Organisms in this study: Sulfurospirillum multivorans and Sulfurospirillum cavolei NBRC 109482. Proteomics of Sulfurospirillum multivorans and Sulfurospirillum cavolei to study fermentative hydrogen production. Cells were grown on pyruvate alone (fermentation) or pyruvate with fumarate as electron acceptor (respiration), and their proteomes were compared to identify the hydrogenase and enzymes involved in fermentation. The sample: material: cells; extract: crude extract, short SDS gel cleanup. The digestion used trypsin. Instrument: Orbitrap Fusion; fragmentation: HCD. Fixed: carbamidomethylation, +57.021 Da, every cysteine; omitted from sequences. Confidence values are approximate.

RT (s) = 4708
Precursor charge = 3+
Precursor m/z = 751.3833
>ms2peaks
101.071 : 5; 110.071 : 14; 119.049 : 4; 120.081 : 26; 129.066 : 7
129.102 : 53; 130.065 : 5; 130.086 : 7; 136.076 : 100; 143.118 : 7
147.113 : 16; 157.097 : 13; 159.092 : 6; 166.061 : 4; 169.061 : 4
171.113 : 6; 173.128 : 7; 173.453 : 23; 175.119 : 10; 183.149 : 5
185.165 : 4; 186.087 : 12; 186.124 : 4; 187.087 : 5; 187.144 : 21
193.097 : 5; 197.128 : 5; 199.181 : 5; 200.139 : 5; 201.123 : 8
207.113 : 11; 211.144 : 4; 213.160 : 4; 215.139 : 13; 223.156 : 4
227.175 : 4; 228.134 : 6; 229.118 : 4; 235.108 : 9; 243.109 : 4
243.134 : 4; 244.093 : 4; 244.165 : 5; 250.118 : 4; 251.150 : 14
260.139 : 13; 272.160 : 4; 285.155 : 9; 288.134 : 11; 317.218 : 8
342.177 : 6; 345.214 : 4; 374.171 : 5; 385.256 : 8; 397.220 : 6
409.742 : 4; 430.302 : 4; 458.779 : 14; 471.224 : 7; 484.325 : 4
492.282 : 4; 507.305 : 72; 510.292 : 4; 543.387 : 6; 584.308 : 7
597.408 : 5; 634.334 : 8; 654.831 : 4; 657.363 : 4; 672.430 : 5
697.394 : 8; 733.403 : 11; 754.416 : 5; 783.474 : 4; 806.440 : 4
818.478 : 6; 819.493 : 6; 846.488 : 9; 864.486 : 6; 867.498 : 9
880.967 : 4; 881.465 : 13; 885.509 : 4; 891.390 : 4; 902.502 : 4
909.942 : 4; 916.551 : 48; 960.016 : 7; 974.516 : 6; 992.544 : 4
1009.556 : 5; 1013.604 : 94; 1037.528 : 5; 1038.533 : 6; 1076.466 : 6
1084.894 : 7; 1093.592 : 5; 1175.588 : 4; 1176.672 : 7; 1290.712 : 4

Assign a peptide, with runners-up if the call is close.
GVQGMTSTEANYPPFELLGLK
Match confidence: 99%

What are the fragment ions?
imm. Q: 101.071
imm. F: 120.081
a2: 129.102
y1-17: 130.086
imm. Y: 136.076
internal-LG-28: 143.118
y1: 147.113
b2: 157.097
internal-LG: 171.113
internal-QG: 186.087
internal-LL-28: 199.181
internal-VQ-28: 200.139
internal-EL-28: 215.139
internal-LL: 227.175
internal-VQ: 228.134
internal-EL: 243.134
b3: 285.155
y3: 317.218
b4: 342.177
internal-PFE: 374.171
y4: 430.302
y8^2: 458.779
internal-PPFE: 471.224
y9^2: 507.305
y5: 543.387
internal-PPFEL: 584.308
internal-PFELLG: 657.363
y6: 672.430
internal-PPFELL: 697.394
y7: 819.493
b9: 891.390
y8: 916.551
y9: 1013.604
b11: 1076.466
y10: 1176.672
y11: 1290.712

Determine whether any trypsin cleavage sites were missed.
Missed cleavages: none.